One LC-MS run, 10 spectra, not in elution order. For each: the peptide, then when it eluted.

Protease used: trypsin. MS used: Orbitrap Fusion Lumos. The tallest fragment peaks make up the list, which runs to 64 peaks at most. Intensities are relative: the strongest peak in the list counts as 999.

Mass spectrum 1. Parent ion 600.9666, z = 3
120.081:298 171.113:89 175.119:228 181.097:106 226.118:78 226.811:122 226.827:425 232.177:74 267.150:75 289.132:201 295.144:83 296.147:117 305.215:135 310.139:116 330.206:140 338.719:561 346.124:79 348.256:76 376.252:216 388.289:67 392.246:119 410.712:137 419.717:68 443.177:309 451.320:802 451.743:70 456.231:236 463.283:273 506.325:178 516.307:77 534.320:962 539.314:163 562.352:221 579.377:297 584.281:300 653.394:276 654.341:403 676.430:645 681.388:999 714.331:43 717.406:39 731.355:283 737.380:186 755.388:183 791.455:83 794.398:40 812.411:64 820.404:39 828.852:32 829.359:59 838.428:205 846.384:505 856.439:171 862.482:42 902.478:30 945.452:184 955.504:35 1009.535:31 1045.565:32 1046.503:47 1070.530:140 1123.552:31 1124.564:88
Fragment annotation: 120.081 = F immonium, 175.119 = y1, 305.215 = tag ion, 392.246 = b1, 456.231 = y4, 539.314 = b2, 654.341 = b3, 714.331 = y6-NH3, 731.355 = y6, 737.380 = b4-H2O, 755.388 = b4, 829.359 = y7-NH3, 838.428 = b5-H2O, 846.384 = y7, 856.439 = b5, 945.452 = y8, 955.504 = b6, 1046.503 = y9, 1070.530 = b7
Proposed peptide: (tmtpro)-SFDTTVDFQGSHR, high
Elution time: 53.9 minutes

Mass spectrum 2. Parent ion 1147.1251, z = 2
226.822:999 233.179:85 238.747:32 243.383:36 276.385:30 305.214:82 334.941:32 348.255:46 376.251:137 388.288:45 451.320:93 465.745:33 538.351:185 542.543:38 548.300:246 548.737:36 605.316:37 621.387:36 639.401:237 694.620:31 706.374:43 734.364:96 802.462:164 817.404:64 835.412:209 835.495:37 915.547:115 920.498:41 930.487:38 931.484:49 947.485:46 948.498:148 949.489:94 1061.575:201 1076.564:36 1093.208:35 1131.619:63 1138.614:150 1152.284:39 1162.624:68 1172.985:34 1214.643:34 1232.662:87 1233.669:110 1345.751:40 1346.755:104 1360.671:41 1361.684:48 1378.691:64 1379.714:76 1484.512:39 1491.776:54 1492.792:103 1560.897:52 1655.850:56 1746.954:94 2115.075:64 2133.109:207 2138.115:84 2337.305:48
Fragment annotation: 305.214 = tag ion, 348.255 = a1, 376.251 = b1, 451.320 = y1, 538.351 = y2, 548.300 = b3, 605.316 = b4, 621.387 = y3-H2O, 639.401 = y3, 734.364 = b5, 802.462 = y4, 817.404 = b6-H2O, 835.412 = b6, 915.547 = y5, 920.498 = a7, 930.487 = b7-H2O, 948.498 = b7, 1061.575 = b8, 1131.619 = y7, 1138.614 = prec-NH3^2, 1162.624 = b9, 1214.643 = y8-H2O, 1232.662 = y8, 1233.669 = y8 isotope, 1345.751 = y9, 1361.684 = b11-NH3, 1378.691 = b11, 1491.776 = b12
Proposed peptide: (tmtpro)-AGN(deam)GETILTSELYTSK(tmtpro), high
Elution time: 75.0 minutes

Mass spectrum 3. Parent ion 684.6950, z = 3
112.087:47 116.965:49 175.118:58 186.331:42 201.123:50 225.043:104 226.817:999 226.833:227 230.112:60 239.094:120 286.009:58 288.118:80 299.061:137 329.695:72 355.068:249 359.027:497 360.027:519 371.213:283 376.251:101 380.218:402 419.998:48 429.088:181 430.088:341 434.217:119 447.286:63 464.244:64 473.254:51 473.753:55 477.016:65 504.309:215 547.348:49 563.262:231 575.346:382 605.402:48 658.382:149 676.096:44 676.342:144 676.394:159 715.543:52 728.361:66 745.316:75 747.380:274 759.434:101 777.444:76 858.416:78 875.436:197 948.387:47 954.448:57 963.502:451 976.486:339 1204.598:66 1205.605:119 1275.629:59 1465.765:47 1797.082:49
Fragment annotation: 112.087 = R-NH3 immonium, 175.118 = y1, 230.112 = GAT internal, 288.118 = TAN(deam) internal, 376.251 = b1, 434.217 = y3, 447.286 = b2, 504.309 = b3, 547.348 = a4, 563.262 = y4, 575.346 = b4, 658.382 = b5-H2O, 676.342 = y5, 676.394 = b5, 747.380 = y6, 759.434 = b6-H2O, 777.444 = b6, 858.416 = y7-NH3, 875.436 = y7, 963.502 = b8, 976.486 = y8, 1204.598 = y10, 1275.629 = y11
Proposed peptide: (tmtpro)-AAGATTAN(deam)ITQAIEQMR, high
Elution time: 80.2 minutes

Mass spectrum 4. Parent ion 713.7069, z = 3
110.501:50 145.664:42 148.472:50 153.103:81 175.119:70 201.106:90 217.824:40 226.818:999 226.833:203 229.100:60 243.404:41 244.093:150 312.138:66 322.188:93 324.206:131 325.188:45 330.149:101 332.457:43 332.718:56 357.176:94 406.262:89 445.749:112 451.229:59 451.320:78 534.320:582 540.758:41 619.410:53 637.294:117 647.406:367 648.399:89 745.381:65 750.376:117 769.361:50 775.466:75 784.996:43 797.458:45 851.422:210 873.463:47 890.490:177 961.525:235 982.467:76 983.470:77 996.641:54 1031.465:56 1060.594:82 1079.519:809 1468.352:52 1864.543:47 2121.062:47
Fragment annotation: 175.119 = y1, 201.106 = PM-CO internal, 229.100 = PM internal, 244.093 = QD internal, 312.138 = PMT-H2O internal, 322.188 = y2, 330.149 = PMT internal, 357.176 = LQD internal, 406.262 = b1, 451.229 = y3, 534.320 = b2, 619.410 = a3, 637.294 = y5, 647.406 = b3, 750.376 = y6, 775.466 = b4, 851.422 = y7, 873.463 = b5-NH3, 890.490 = b5, 961.525 = b6, 982.467 = y8, 983.470 = y8 isotope, 1060.594 = b7, 1079.519 = y9
Proposed peptide: (tmtpro)-TQLQDAVPMTLGQ(deam)EFR, high
Elution time: 81.5 minutes

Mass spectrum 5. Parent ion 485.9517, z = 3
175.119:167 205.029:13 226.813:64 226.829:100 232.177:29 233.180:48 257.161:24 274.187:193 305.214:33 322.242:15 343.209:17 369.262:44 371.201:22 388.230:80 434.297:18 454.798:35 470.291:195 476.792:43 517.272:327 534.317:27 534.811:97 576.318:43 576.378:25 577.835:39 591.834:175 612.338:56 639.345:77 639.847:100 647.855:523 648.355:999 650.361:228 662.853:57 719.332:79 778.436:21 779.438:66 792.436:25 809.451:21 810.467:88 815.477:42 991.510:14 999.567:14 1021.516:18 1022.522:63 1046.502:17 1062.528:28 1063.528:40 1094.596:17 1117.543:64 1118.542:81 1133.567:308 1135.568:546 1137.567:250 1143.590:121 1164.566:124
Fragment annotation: 175.119 = y1, 257.161 = y2-NH3, 274.187 = y2, 305.214 = tag ion, 369.262 = b1^2, 371.201 = y3-NH3, 388.230 = y3, 470.291 = b3^2, 517.272 = y4, 534.811 = b4^2, 591.834 = b5^2, 719.332 = y6
Proposed peptide: (tmtpro)-K(tmtpro)SDQ(deam)NVR, high
Elution time: 28.8 minutes

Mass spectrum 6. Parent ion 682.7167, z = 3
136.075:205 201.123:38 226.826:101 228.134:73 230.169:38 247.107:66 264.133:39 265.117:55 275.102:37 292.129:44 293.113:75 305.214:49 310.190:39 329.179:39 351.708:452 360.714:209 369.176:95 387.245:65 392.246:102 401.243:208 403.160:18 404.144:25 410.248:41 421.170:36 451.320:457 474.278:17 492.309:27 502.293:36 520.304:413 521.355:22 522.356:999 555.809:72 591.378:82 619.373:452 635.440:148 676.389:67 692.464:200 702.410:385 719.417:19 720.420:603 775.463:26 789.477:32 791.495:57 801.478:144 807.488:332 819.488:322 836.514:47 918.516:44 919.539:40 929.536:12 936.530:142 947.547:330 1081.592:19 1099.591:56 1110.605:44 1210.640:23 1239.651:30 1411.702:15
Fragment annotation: 136.075 = Y immonium, 201.123 = VT internal, 228.134 = QV internal, 264.133 = QY-CO internal, 265.117 = YE-CO internal, 275.102 = YE-H2O internal, 292.129 = QY internal, 293.113 = YE internal, 305.214 = tag ion, 329.179 = QVT internal, 392.246 = b1, 403.160 = QYE-H2O internal, 421.170 = QYE internal, 451.320 = y1, 492.309 = a2, 502.293 = b2-H2O, 520.304 = b2, 522.356 = y2, 591.378 = a3, 619.373 = b3, 635.440 = y3, 692.464 = y4, 702.410 = b4-H2O, 720.420 = b4, 791.495 = a5, 801.478 = b5-H2O, 807.488 = y5, 819.488 = b5, 918.516 = y6-H2O, 929.536 = b6-H2O, 936.530 = y6, 947.547 = b6, 1081.592 = y7-H2O, 1099.591 = y7, 1110.605 = b7, 1239.651 = b8, 1411.702 = b10
Proposed peptide: (tmtpro)-SQVTVQYEN(deam)GIAK(tmtpro), high
Elution time: 56.7 minutes

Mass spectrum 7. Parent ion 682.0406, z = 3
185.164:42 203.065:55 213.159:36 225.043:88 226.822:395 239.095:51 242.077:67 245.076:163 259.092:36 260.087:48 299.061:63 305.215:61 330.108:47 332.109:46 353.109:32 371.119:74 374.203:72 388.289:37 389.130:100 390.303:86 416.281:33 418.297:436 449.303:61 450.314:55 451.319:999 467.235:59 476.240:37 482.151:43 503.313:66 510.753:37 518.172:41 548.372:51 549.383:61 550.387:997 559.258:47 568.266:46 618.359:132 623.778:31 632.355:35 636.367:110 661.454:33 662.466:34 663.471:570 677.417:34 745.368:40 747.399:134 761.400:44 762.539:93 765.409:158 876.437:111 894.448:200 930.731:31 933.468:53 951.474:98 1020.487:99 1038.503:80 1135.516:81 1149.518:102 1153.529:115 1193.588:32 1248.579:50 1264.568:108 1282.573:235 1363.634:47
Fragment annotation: 185.164 = VL-CO internal, 203.065 = SD internal, 213.159 = VL internal, 242.077 = GSD-H2O internal, 245.076 = DE internal, 259.092 = EE internal, 260.087 = GSD internal, 305.215 = tag ion, 332.109 = SDE internal, 389.130 = EGSD internal, 390.303 = a1, 418.297 = b1, 451.319 = y1, 550.387 = y2, 618.359 = b2-H2O, 636.367 = b2, 663.471 = y3, 747.399 = b3-H2O, 762.539 = y4, 765.409 = b3, 876.437 = b4-H2O, 894.448 = b4, 933.468 = b5-H2O, 951.474 = b5, 1020.487 = b6-H2O, 1038.503 = b6, 1135.516 = b7-H2O, 1153.529 = b7, 1264.568 = b8-H2O, 1282.573 = b8, 1363.634 = b9-H2O
Proposed peptide: (tmtpro)-IW(diox)EEGSDEVLVK(tmtpro), fairly high
Elution time: 78.8 minutes

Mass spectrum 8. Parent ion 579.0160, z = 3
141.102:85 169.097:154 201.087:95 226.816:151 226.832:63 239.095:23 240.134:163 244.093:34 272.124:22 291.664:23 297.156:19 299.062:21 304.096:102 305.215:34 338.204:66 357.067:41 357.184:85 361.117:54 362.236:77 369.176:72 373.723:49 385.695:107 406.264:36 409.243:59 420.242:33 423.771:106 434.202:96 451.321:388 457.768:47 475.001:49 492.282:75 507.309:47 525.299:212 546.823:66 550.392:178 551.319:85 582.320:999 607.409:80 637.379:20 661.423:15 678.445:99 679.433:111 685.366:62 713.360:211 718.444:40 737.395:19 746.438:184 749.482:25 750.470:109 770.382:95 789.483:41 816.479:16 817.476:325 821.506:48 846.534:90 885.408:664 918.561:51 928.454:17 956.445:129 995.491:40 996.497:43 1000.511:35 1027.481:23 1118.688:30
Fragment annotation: 240.134 = APA internal, 272.124 = AAE internal, 305.215 = tag ion, 369.176 = PAAE internal, 406.264 = b1, 451.321 = y1, 507.309 = b2, 550.392 = y2, 661.423 = y3-H2O, 679.433 = y3, 718.444 = a5, 746.438 = b5, 750.470 = y4, 789.483 = a6, 817.476 = b6, 821.506 = y5, 918.561 = y6
Proposed peptide: (tmtpro)-TTAPAAPAAEVK(tmtpro), fairly high
Elution time: 48.9 minutes

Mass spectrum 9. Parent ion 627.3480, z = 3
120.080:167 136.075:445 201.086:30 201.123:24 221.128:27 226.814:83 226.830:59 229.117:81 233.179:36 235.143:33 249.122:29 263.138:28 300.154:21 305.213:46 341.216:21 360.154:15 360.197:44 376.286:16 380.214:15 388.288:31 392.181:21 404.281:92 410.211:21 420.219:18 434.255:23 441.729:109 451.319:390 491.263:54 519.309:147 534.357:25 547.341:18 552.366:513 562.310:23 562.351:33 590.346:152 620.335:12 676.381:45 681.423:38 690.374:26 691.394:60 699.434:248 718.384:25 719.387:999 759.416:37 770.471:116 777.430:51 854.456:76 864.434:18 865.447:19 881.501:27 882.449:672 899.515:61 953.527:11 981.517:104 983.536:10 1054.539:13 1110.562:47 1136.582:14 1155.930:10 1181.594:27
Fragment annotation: 120.080 = F immonium, 136.075 = Y immonium, 201.086 = AE internal, 201.123 = VE-CO internal, 221.128 = FT-CO internal, 229.117 = VE internal, 235.143 = YV-CO internal, 249.122 = FT internal, 263.138 = YV internal, 300.154 = VEA internal, 305.213 = tag ion, 341.216 = y3-H2O^2, 376.286 = a1, 392.181 = EYV internal, 404.281 = b1, 451.319 = y1, 519.309 = b2, 534.357 = y2-H2O, 552.366 = y2, 562.351 = a3, 590.346 = b3, 681.423 = y3-H2O, 691.394 = a4, 699.434 = y3, 719.387 = b4, 770.471 = y4, 854.456 = a5, 864.434 = b5-H2O, 881.501 = y5-H2O, 882.449 = b5, 899.515 = y5, 953.527 = a6, 981.517 = b6, 1110.562 = b7, 1181.594 = b8
Proposed peptide: (tmtpro)-VN(deam)AEYVEAFTK(tmtpro), high
Elution time: 76.8 minutes

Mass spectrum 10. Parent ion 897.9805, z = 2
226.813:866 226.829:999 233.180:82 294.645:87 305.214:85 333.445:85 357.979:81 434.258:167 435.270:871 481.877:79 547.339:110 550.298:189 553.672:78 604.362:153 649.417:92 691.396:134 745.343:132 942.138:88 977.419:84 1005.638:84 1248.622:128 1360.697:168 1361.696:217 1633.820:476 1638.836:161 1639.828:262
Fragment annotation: 305.214 = tag ion, 434.258 = b1, 435.270 = y3, 547.339 = b2, 550.298 = y4, 604.362 = b3, 691.396 = b4, 1248.622 = y11, 1360.697 = b10, 1361.696 = y12
Proposed peptide: (tmtpro)-ELGSPTLNEN(deam)LFR, high
Elution time: 75.7 minutes